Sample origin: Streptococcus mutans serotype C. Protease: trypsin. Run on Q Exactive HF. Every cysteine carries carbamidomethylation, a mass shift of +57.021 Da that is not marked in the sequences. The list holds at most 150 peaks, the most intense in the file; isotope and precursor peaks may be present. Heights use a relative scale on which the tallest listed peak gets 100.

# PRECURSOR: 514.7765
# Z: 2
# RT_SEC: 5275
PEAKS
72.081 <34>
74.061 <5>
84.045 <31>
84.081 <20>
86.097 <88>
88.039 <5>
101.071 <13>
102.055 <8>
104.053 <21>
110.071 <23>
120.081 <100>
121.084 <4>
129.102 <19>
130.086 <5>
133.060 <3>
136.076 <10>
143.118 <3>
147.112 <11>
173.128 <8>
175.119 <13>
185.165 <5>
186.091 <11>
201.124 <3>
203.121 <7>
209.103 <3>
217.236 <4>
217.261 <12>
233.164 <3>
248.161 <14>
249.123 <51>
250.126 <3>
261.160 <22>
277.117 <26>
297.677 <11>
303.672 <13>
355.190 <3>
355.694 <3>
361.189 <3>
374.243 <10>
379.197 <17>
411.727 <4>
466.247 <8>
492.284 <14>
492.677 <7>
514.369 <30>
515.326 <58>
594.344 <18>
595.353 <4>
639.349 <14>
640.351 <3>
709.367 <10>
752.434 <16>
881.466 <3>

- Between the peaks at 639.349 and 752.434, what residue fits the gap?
  A residue mass of 113.084, that of leucine or isoleucine (L/I), matches the observed gap of 113.085.

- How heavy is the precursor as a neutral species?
  M = (m/z − 1.00728) × 2 = 1027.538 Da.

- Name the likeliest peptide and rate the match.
  #1 FELFIMTK [0.99]

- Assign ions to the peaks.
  [(147.112, "y1 +K"), (248.161, "y2 +T"), (379.197, "y3 +M"), (492.284, "y4 +I"), (639.349, "y5 +F"), (752.434, "y6 +L"), (881.466, "y7 +E"), (277.117, "b2 +FE"), (129.102, "y1-H2O"), (130.086, "y1-NH3"), (361.189, "y3-H2O"), (249.123, "a2"), (233.164, "LF-CO internal"), (261.160, "LF internal"), (374.243, "LFI internal"), (74.061, "imm T"), (84.045, "imm E-H2O"), (84.081, "imm K-NH3"), (86.097, "imm L/I"), (102.055, "imm E"), (104.053, "imm M"), (120.081, "imm F"), (121.084, "imm F+i"), (250.126, "a2+i"), (640.351, "y5+i")]

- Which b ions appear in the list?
  b2.

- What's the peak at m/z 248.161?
  For m/z 248.161, the assignment is y2: the last 2 residues (TK), charge 1+.

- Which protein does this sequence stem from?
  Lysine--tRNA ligase (lysS, Q8DUW8), residues 408 to 415.